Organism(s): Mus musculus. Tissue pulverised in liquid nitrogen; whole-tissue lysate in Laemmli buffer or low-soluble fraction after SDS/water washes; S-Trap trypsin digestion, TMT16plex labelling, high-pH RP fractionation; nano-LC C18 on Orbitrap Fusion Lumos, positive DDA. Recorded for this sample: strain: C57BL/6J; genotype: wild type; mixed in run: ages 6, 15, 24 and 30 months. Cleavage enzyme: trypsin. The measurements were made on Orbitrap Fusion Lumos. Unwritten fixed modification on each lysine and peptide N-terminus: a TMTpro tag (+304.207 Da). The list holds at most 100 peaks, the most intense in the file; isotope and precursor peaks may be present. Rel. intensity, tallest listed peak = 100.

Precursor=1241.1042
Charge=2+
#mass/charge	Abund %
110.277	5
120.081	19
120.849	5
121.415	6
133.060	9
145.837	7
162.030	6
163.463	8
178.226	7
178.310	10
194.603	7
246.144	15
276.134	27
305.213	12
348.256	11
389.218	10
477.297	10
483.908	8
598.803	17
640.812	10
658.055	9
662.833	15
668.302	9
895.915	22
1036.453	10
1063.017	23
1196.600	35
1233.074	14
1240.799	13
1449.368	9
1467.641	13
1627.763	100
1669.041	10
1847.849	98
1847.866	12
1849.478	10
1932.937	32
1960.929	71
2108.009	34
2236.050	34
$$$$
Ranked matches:
  ATNYNRGDQSTDYGIFQIN - almost certain
PTMs: only the fixed ones
Calculated mass: 2480.1893 Da
Share of listed intensity explained: 69%
Cleavages seen: 9 of 18
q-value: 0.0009
Protein: Lysozyme C-2 (Lyz2, P08905)
Position in protein: 60-78
Precursor neutral mass: 2480.194 Da
Specificity: one end was not made by the enzyme
Order not fixed by the main ion series: A1-T2, N3-D8, S10-D12, I18-N19
Ions assigned:
120.081 → immonium F
246.144 → y2
276.134 → internal-FQ
305.213 → whole tag
348.256 → a1
389.218 → internal-IFQ
477.297 → b2
662.833 → b9++
895.915 → b13++
1196.600 → b8
1627.763 → b12
1847.849 → b14
1932.937 → a15
1960.929 → b15
2108.009 → b16
2236.050 → b17